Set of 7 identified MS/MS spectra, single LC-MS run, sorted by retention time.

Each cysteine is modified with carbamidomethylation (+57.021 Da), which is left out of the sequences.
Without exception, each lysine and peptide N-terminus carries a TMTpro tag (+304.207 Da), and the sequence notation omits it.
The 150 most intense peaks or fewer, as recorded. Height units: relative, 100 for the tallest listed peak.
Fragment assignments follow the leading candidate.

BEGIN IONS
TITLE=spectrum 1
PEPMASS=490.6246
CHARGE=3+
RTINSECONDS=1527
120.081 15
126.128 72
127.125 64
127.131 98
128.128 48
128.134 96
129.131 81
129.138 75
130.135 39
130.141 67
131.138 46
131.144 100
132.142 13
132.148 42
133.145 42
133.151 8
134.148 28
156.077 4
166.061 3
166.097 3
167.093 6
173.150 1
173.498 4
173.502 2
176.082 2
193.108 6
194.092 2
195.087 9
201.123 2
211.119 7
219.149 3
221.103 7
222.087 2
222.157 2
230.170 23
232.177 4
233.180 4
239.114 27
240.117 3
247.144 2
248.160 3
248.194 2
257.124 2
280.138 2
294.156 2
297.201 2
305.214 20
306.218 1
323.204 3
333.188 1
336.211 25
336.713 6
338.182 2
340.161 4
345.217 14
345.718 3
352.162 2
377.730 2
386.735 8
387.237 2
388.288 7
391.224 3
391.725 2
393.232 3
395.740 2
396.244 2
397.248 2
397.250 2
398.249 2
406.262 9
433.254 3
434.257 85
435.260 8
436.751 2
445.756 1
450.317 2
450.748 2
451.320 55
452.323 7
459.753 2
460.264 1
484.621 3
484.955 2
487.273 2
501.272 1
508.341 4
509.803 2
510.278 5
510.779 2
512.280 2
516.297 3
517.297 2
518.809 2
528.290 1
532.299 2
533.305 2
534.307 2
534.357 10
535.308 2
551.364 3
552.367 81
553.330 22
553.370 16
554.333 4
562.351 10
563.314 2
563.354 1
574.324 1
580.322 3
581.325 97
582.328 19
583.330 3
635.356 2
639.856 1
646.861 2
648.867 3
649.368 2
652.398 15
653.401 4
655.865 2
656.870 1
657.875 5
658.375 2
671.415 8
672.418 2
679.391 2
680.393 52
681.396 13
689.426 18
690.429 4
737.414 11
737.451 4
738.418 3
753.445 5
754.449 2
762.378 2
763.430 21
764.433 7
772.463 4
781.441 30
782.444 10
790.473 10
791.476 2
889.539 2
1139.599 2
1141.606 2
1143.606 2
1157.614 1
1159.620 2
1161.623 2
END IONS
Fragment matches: reporter ion at 131.144, reporter ion at 127.131, b2 at 581.325, reporter ion at 128.134, b1 at 434.257, y2 at 552.367, reporter ion at 129.131, reporter ion at 129.138, reporter ion at 126.128, reporter ion at 130.141, reporter ion at 127.125, y1 at 451.320, b3 at 680.393, reporter ion at 128.128, reporter ion at 131.138, reporter ion at 133.145, reporter ion at 132.148, reporter ion at 130.135, b4 at 781.441, reporter ion at 134.148, int TH at 239.114, y3-H2O^2+ at 336.211, a2 at 553.330, b4-H2O at 763.430, whole tag at 305.214, b2 isotope at 582.328, y3 at 689.426, y2 isotope at 553.370, immonium F at 120.081, a3 at 652.398, y3^2+ at 345.217, reporter ion at 132.142, b3 isotope at 681.396, b4 isotope at 782.444, y4 at 790.473, y2-H2O at 534.357, a1 at 406.262, y4-H2O^2+ at 386.735, y3-H2O at 671.415, b1 isotope at 435.260, reporter ion at 133.151, int TH-CO at 211.119, y1 isotope at 452.323, b4-H2O isotope at 764.433, int TH-H2O at 221.103, y3-H2O^2+ isotope at 336.713, a4 at 753.445, b6^2+ at 510.278, a2 isotope at 554.333, a3 isotope at 653.401, int THT at 340.161, y4-H2O at 772.463, y3 isotope at 690.429, precursor-H2O^3+ at 484.621, int FV-CO at 219.149, b2 2nd isotope at 583.330, int TH isotope at 240.117, y3^2+ isotope at 345.718, precursor-H2O^3+ isotope at 484.955, y4 isotope at 791.476, y4-H2O^2+ isotope at 387.237, b5^2+ at 459.753, y6-H2O^2+ at 509.803, int VTH at 338.182, int VT at 201.123, a4 isotope at 754.449, b5-H2O^2+ at 450.748, y4^2+ at 395.740, int FV at 247.144, y5 at 889.539, y3-H2O isotope at 672.418, b6^2+ isotope at 510.779, y6^2+ at 518.809, b2-H2O at 563.314, whole tag isotope at 306.218, b6-H2O^2+ at 501.272
Candidates:
  EFVTHTK, 0.99

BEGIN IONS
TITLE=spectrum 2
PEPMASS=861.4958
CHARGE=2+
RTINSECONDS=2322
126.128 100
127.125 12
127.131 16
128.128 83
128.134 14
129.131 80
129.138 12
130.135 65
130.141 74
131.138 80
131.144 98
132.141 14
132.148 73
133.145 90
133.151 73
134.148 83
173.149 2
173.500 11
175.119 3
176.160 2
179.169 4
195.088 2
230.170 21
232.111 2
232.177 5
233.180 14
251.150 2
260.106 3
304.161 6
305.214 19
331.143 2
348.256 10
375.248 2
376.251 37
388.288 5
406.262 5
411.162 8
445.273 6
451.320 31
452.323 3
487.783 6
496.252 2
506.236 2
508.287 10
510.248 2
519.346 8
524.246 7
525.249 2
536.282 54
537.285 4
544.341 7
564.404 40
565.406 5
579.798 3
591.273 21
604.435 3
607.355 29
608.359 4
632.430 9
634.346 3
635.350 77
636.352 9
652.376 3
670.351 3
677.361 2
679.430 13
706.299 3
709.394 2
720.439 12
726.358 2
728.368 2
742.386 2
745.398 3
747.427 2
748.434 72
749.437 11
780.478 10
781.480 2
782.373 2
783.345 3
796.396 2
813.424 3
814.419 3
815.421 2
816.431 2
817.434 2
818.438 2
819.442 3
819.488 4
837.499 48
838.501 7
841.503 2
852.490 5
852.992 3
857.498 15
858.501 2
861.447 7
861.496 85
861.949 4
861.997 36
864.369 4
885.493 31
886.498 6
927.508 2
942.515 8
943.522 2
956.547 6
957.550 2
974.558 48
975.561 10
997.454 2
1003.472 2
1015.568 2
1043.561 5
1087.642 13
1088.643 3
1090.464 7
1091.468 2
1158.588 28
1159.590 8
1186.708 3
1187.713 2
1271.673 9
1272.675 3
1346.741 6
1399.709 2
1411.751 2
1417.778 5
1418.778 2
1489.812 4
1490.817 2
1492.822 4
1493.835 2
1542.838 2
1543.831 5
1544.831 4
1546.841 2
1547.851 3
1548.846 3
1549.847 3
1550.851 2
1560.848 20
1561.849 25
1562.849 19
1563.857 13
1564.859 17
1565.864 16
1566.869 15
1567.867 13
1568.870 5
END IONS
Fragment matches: reporter ion at 126.128, reporter ion at 131.144, reporter ion at 133.145, precursor^2+ at 861.496, reporter ion at 134.148, reporter ion at 128.128, reporter ion at 131.138, reporter ion at 129.131, b3 at 635.350, reporter ion at 130.141, reporter ion at 133.151, reporter ion at 132.148, b4 at 748.434, reporter ion at 130.135, b2 at 536.282, y6 at 974.558, y5 at 837.499, y2 at 564.404, b1 at 376.251, precursor^2+ isotope at 861.997, y1 at 451.320, b5 at 885.493, a3 at 607.355, b8 at 1158.588, whole tag at 305.214, reporter ion at 127.131, a5 at 857.498, reporter ion at 132.141, reporter ion at 128.134, y7 at 1087.642, y3 at 679.430, reporter ion at 127.125, reporter ion at 129.138, a4 at 720.439, b4 isotope at 749.437, y4 at 780.478, y6 isotope at 975.561, a2 at 508.287, a1 at 348.256, b9 at 1271.673, b3 isotope at 636.352, b8 isotope at 1159.590, int HGTD at 411.162, b6 at 942.515, y5 isotope at 838.501, y6-H2O at 956.547, y9 at 1346.741, y6^2+ at 487.783, b5 isotope at 886.498, b7 at 1043.561, precursor-H2O^2+ at 852.490, y2 isotope at 565.406, b2 isotope at 537.285, y5-H2O at 819.488, a3 isotope at 608.359, y7 isotope at 1088.643, precursor-H2O^2+ isotope at 852.992, y8 at 1186.708, b8^2+ at 579.798, y1 isotope at 452.323, int CV at 260.106, b9 isotope at 1272.675, int HG at 195.088, b6 isotope at 943.522, a5 isotope at 858.501, y4 isotope at 781.480, int IH at 251.150, a7 at 1015.568, y8 isotope at 1187.713, int CVIH at 510.248, int CV-CO at 232.111, y6-H2O isotope at 957.550
Candidates:
  ACVIHGTDLK, 0.99

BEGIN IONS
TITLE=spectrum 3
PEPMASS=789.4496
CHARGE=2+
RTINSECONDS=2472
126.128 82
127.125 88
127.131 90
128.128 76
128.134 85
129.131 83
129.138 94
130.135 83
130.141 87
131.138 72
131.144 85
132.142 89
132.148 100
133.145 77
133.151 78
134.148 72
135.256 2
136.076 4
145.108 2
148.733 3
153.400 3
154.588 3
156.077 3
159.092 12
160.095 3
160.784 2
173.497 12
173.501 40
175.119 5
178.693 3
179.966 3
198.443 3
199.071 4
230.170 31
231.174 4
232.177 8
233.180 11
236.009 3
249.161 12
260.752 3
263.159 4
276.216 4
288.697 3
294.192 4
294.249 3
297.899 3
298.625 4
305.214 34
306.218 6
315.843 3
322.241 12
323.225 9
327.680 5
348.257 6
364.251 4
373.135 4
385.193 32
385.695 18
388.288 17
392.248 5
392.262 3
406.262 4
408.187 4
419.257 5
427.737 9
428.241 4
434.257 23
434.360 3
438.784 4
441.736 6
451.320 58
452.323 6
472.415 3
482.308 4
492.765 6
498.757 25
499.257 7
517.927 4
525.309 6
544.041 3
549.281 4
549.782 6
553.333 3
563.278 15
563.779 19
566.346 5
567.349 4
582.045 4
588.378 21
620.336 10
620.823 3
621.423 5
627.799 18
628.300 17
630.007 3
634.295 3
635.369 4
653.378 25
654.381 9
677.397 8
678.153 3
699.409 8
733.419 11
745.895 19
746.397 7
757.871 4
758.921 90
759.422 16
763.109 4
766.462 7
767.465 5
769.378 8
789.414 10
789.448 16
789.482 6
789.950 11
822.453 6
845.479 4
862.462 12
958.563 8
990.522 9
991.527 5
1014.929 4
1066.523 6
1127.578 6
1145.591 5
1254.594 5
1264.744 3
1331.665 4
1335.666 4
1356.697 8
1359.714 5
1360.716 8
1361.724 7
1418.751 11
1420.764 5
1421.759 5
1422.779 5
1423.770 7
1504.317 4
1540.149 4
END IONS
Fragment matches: reporter ion at 132.148, reporter ion at 129.138, reporter ion at 127.131, reporter ion at 132.142, reporter ion at 127.125, reporter ion at 130.141, reporter ion at 131.144, reporter ion at 128.134, reporter ion at 130.135, reporter ion at 129.131, reporter ion at 126.128, reporter ion at 133.151, reporter ion at 133.145, reporter ion at 128.128, reporter ion at 131.138, reporter ion at 134.148, y1 at 451.320, whole tag at 305.214, b1 at 434.257, y2 at 588.378, precursor^2+ at 789.448, b4 at 862.462, immonium W at 159.092, precursor^2+ isotope at 789.950, b3 at 733.419, b2 at 620.336, b5 at 990.522, y5 at 958.563, y3-NH3 at 699.409, y1 isotope at 452.323, b6 at 1127.578, whole tag isotope at 306.218, b5 isotope at 991.527, y4 at 845.479, a1 at 406.262, immonium W isotope at 160.095
Candidates:
  EWLEQHK, 0.95

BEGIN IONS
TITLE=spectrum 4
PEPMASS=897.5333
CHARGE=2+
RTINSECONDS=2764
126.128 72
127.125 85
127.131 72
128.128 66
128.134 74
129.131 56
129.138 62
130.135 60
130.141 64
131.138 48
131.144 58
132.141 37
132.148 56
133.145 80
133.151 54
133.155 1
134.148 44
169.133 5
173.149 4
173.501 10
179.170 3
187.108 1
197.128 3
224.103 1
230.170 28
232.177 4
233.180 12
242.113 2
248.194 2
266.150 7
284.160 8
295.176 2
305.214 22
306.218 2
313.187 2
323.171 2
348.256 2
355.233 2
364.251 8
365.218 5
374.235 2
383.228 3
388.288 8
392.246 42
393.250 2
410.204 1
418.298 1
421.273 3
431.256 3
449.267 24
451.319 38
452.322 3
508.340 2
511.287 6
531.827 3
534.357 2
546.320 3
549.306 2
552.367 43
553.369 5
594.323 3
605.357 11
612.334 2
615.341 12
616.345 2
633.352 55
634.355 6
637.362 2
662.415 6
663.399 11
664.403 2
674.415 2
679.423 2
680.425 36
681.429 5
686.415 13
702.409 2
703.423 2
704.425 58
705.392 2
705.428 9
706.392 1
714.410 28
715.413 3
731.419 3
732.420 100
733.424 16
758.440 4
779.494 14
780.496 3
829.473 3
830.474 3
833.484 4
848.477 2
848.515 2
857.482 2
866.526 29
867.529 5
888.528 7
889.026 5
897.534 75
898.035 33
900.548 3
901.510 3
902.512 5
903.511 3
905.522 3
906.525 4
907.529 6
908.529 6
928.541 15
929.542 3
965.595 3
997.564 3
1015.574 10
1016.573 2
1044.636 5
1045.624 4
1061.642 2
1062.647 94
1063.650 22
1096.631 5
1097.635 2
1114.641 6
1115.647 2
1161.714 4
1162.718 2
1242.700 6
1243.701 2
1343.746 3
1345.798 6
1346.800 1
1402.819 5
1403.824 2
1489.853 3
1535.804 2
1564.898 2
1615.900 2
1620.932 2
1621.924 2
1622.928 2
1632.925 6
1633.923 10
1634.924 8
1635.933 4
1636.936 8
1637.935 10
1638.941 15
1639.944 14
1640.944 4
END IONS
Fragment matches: b5 at 732.420, y7 at 1062.647, reporter ion at 127.125, reporter ion at 133.145, precursor^2+ at 897.534, reporter ion at 128.134, reporter ion at 126.128, reporter ion at 127.131, reporter ion at 128.128, reporter ion at 130.141, reporter ion at 129.138, reporter ion at 130.135, reporter ion at 131.144, a5 at 704.425, reporter ion at 132.148, reporter ion at 129.131, b4 at 633.352, reporter ion at 133.151, reporter ion at 131.138, reporter ion at 134.148, y2 at 552.367, b1 at 392.246, y1 at 451.319, reporter ion at 132.141, y3 at 680.425, precursor^2+ isotope at 898.035, y5 at 866.526, b5-H2O at 714.410, b2 at 449.267, y7 isotope at 1063.650, whole tag at 305.214, b5 isotope at 733.424, b7 at 928.541, y4 at 779.494, b4-H2O at 615.341, a4 at 605.357, y3-NH3 at 663.399, b8 at 1015.574, a5 isotope at 705.428, int PSV at 284.160, a1 at 364.251, int PSV-H2O at 266.150, precursor-H2O^2+ at 888.528, y10 at 1345.798, b4 isotope at 634.355, b9 at 1114.641, y3-H2O at 662.415, b10 at 1242.700, int PVSVQ at 511.287, y11 at 1402.819, b9-H2O at 1096.631, y5 isotope at 867.529, int VP-CO at 169.133, y3 isotope at 681.429, y7-H2O at 1044.636, precursor-H2O^2+ isotope at 889.026, y2 isotope at 553.369, y7-NH3 at 1045.624, y8 at 1161.714, b5-H2O isotope at 715.413, b7 isotope at 929.542, a7 at 900.548, y7^2+ at 531.827, y6 at 965.595, b6 at 829.473, a2 at 421.273, b6 isotope at 830.474, int SVPV at 383.228, b3 at 546.320, y1 isotope at 452.322, b2-H2O at 431.256, int VP at 197.128, b11 at 1343.746, y4 isotope at 780.496, b8-H2O at 997.564, b1 isotope at 393.250, whole tag isotope at 306.218, y2-H2O at 534.357, b8 isotope at 1016.573, y11 isotope at 1403.824, int GPS at 242.113, y8 isotope at 1162.718, b9-H2O isotope at 1097.635, int PVSVQT at 612.334, y5-H2O at 848.515, b10 isotope at 1243.701, b9 isotope at 1115.647, b4-H2O isotope at 616.345, y3-NH3 isotope at 664.403, int GPS-H2O at 224.103, y10 isotope at 1346.800, int SV at 187.108, reporter ion at 133.155
Candidates:
  SGPSVPVSVQTK, 0.99

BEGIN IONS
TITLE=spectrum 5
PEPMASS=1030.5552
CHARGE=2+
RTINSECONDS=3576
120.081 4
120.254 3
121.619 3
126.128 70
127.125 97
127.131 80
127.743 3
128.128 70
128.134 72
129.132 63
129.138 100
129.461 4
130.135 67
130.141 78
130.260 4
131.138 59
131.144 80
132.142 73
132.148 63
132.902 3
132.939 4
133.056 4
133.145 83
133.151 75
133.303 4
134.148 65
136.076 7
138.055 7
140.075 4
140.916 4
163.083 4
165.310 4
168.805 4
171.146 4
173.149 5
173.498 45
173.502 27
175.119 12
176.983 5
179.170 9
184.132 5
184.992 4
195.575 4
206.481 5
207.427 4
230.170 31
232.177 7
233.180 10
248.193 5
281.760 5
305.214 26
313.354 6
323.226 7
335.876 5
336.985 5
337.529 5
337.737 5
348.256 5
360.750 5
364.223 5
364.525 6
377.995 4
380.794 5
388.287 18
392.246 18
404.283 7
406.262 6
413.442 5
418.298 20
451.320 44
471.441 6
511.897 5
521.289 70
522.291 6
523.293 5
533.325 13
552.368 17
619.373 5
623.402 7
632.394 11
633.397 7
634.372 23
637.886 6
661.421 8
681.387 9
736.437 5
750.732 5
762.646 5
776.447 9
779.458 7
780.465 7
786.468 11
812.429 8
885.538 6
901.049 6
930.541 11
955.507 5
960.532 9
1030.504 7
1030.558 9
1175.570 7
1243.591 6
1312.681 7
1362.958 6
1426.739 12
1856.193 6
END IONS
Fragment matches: reporter ion at 129.138, reporter ion at 127.125, reporter ion at 133.145, reporter ion at 131.144, reporter ion at 127.131, reporter ion at 130.141, reporter ion at 133.151, reporter ion at 132.142, reporter ion at 128.134, b2 at 521.289, reporter ion at 128.128, reporter ion at 126.128, reporter ion at 130.135, reporter ion at 134.148, reporter ion at 132.148, reporter ion at 129.132, reporter ion at 131.138, y1 at 451.320, whole tag at 305.214, b3 at 634.372, y2 at 552.368, y10 at 1426.739, y4 at 786.468, precursor^2+ at 1030.558, immonium Y at 136.076, b8 at 1175.570, y3 at 623.402, b1 at 406.262, b2 isotope at 522.291, y5 at 885.538
Candidates:
  TDIPEAEDVYATK, 0.99

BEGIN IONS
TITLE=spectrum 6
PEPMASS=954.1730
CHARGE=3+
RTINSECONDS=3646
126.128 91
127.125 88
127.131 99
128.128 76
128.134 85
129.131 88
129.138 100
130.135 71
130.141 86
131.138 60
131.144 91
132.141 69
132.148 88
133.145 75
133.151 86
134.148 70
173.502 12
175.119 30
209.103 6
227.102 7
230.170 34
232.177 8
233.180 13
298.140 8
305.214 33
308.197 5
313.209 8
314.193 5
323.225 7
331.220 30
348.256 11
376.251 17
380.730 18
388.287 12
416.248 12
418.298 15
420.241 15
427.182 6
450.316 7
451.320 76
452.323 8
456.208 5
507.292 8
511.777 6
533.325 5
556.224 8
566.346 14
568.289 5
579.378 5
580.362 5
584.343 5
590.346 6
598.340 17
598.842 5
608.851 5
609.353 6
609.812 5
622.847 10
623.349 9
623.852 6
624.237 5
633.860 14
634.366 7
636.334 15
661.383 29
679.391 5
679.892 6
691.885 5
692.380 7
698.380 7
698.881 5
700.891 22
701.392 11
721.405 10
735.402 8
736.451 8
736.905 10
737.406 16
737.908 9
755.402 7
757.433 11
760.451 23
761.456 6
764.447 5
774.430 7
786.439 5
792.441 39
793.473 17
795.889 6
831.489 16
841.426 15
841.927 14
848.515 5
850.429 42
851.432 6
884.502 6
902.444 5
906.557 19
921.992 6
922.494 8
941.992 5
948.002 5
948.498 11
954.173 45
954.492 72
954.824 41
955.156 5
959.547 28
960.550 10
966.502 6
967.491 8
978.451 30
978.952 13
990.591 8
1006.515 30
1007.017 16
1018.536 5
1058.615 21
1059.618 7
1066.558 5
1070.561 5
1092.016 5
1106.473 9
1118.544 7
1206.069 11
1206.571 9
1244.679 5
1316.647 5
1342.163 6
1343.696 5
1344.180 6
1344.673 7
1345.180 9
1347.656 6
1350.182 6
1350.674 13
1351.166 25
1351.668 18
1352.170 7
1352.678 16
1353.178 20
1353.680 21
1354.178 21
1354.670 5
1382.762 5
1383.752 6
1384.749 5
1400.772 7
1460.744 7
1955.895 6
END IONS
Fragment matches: reporter ion at 129.138, reporter ion at 127.131, reporter ion at 126.128, reporter ion at 131.144, reporter ion at 129.131, reporter ion at 127.125, reporter ion at 132.148, reporter ion at 133.151, reporter ion at 130.141, reporter ion at 128.134, reporter ion at 128.128, reporter ion at 133.145, reporter ion at 130.135, reporter ion at 134.148, reporter ion at 132.141, reporter ion at 131.138, precursor^3+ at 954.173, b5 at 792.441, whole tag at 305.214, y1 at 175.119, y2 at 331.220, y13^2+ at 700.891, b1 at 418.298, y6 at 757.433, y13^2+ isotope at 701.392, precursor-NH3^3+ at 948.498, b4 at 721.405, int APE at 298.140, int PEAEE at 556.224, y17^2+ isotope at 922.494, y2-H2O at 313.209, y13-NH3^2+ at 692.380, b11 at 1460.744, b5-H2O at 774.430, y13 at 1400.772, b10 at 1347.656, int PEAE at 427.182, y9^2+ at 511.777, y17^2+ at 921.992, y13-NH3 at 1383.752, y20^2+ at 1070.561, y13-NH3 isotope at 1384.749, y13-H2O^2+ at 691.885, a5 at 764.447, int LPP at 308.197, b7 at 1018.536, b23^2+ at 1343.696, y13-H2O at 1382.762, y2-NH3 at 314.193
Candidates:
  ISESAPEAEELPPIAHGAPITDRR, 0.90
Likely interfering peptide: DLGAVAQVHAENGDIVEEEQK, charge 3, m/z 953.84; its peaks: y1 at 451.320, b2 at 533.325, y2 at 579.378, b3 at 590.346, b4 at 661.383, b5 at 760.451, b6 at 831.489, b7 at 959.547, y5 at 966.502, b8 at 1058.615

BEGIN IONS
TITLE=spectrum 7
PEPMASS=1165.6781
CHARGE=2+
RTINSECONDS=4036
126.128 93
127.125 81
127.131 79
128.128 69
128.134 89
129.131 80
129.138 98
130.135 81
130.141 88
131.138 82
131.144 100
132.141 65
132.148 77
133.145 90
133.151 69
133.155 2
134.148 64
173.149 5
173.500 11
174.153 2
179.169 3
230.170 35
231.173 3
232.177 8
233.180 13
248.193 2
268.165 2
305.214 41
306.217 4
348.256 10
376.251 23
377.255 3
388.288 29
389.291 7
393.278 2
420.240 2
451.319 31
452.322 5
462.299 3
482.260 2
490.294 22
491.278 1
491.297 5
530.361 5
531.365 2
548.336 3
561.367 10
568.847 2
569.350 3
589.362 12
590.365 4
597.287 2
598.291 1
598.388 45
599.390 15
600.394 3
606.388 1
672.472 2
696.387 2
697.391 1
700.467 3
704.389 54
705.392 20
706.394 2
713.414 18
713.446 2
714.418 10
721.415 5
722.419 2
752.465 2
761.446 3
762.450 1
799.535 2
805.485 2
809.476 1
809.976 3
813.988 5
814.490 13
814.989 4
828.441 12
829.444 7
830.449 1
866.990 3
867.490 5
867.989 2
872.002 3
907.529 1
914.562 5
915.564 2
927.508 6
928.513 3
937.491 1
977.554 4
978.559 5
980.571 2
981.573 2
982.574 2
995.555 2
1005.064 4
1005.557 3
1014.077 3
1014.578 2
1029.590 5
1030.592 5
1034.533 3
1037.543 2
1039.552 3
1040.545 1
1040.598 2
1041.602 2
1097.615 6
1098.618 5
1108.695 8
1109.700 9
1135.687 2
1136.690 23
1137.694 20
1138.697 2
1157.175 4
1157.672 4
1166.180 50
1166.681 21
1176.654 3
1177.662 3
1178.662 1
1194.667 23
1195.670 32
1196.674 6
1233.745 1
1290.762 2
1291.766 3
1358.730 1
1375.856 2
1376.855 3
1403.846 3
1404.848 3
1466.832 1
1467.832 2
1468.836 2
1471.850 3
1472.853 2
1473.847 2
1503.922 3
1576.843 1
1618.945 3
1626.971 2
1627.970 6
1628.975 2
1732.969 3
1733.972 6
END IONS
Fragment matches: reporter ion at 131.144, reporter ion at 129.138, reporter ion at 126.128, reporter ion at 133.145, reporter ion at 128.134, reporter ion at 130.141, reporter ion at 131.138, reporter ion at 130.135, reporter ion at 127.125, reporter ion at 129.131, reporter ion at 127.131, reporter ion at 132.148, reporter ion at 128.128, reporter ion at 133.151, reporter ion at 132.141, reporter ion at 134.148, b4 at 704.389, y2 at 598.388, whole tag at 305.214, y8 isotope at 1195.670, y1 at 451.319, b5 at 1136.690, y8 at 1194.667, b1 at 376.251, b2 at 490.294, b5 isotope at 1137.694, b4 isotope at 705.392, y3 at 713.414, y2 isotope at 599.390, y4 at 828.441, b3 at 589.362, a1 at 348.256, y3 isotope at 714.418, a3 at 561.367, a5 isotope at 1109.700, a5 at 1108.695, y4 isotope at 829.444, y7 at 1097.615, y8 2nd isotope at 1196.674, y5 at 927.508, int KP at 530.361, y1 isotope at 452.322, b2 isotope at 491.297, y9^2+ at 813.988, y7 isotope at 1098.618, b11^2+ isotope at 867.490, whole tag isotope at 306.217, precursor-NH3^2+ at 1157.175, precursor-NH3^2+ isotope at 1157.672, b3 isotope at 590.365, a2 at 462.299, int DK at 548.336, int NVDK at 761.446, b1 isotope at 377.255, y5 isotope at 928.513, y8-H2O at 1176.654, y2 2nd isotope at 600.394, b8 at 1403.846, y8-H2O isotope at 1177.662, int KPGL at 700.467, b8 isotope at 1404.848, b11^2+ at 866.990, b11 at 1732.969, a8 isotope at 1376.855, y3-NH3 at 696.387, b5 2nd isotope at 1138.697, int PGLVDD at 597.287, int PGLVD at 482.260, int PGL at 268.165, y6 at 1040.598, b11^2+ 2nd isotope at 867.989, reporter ion at 133.155, int KP isotope at 531.365, y9 at 1626.971, a8 at 1375.856, b4 2nd isotope at 706.394, b7 at 1290.762, y6 isotope at 1041.602, y3-NH3 isotope at 697.391, b10^2+ at 809.476, int PGLVDD isotope at 598.291, y8-H2O 2nd isotope at 1178.662, b6 at 1233.745, int NVDK isotope at 762.450, y4 2nd isotope at 830.449
Candidates:
  ANVDKPGLVDDFK, 0.99

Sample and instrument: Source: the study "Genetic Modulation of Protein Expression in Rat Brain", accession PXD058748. Sample organism: Rattus norvegicus. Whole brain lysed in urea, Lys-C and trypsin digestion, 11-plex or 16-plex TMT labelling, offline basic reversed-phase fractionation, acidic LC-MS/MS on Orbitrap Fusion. Sample conditions: material: whole brain. Proteolysis was carried out with trypsin. MS/MS on Orbitrap Fusion, fragmentation by HCD.